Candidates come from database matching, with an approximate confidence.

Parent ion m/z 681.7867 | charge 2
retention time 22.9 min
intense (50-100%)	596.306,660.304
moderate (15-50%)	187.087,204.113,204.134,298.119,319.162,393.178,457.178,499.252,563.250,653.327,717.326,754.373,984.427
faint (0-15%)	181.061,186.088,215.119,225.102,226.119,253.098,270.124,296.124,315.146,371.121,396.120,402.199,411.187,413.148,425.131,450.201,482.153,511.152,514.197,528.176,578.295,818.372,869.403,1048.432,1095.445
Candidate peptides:
1. WQDDTGPPM[Oxidation]DK[Carbamidomethyl] (70%)
2. other (30%)
Assignments: 204.134 [y1], 298.119 [b2-NH3], 315.146 [b2], 319.162 [y2], 402.199 [y3-CH4SO], 413.148 [b3-NH3], 457.178 [int(PPM[Oxidation]D)], 499.252 [y4-CH4SO], 528.176 [b4-NH3], 563.250 [y4], 596.306 [y5-CH4SO], 653.327 [y6-CH4SO], 660.304 [y5], 717.326 [y6], 754.373 [y7-CH4SO], 818.372 [y7], 869.403 [y8-CH4SO], 984.427 [y9-CH4SO], 1048.432 [y9], 1095.445 [b10-CH4SO]

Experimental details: Sampled organism(s): Homo sapiens. Experimental condition: material: cells (anti-HA immunoprecipitate); genotype: HA-iRhom2 wild type; treatment: GFP control; medium: DMEM high glucose with 10% FBS; extract: anti-HA pull-down, on-bead tryptic digest. The peptides come from proteins digested with trypsin. Peptides were fragmented with HCD and the spectra were recorded on Q Exactive.